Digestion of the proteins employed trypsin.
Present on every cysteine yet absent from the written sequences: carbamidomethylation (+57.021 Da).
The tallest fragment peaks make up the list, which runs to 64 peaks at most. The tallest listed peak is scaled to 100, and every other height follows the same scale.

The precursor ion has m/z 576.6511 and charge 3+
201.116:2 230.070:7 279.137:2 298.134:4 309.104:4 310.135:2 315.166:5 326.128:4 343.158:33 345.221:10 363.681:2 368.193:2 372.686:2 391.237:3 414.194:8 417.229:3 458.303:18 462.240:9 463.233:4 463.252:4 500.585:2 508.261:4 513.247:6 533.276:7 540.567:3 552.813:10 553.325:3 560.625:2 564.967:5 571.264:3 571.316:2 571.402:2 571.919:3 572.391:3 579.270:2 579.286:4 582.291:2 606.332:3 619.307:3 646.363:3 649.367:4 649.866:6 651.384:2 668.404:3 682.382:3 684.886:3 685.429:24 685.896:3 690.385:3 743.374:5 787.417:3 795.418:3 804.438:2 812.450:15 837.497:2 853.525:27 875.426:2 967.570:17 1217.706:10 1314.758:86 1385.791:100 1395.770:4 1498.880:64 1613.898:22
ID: NDLAPLHNPANLIGIR (likely); else NDLAPLHNPANIIGIR (unlikely)
The I/L forms fit the peaks equally well.
Peak annotations (top candidate): a3 = 315.166; b3-NH3 = 326.128; b3 = 343.158; y3 = 345.221; b7-NH3++ = 372.686; b4 = 414.194; y4 = 458.303; int PLHN = 462.240; y10++ = 552.813; b11++ = 579.286; b6-H2O = 606.332; y12-NH3++ = 649.367; y12-NH3++ iso1 = 649.866; y6-NH3 = 668.404; y13-NH3++ = 684.886; y6 = 685.429; b7-H2O = 743.374; y8 = 853.525; b8 = 875.426; y9 = 967.570; y11 = 1217.706; y12 = 1314.758; y13 = 1385.791; y14 = 1498.880; y15 = 1613.898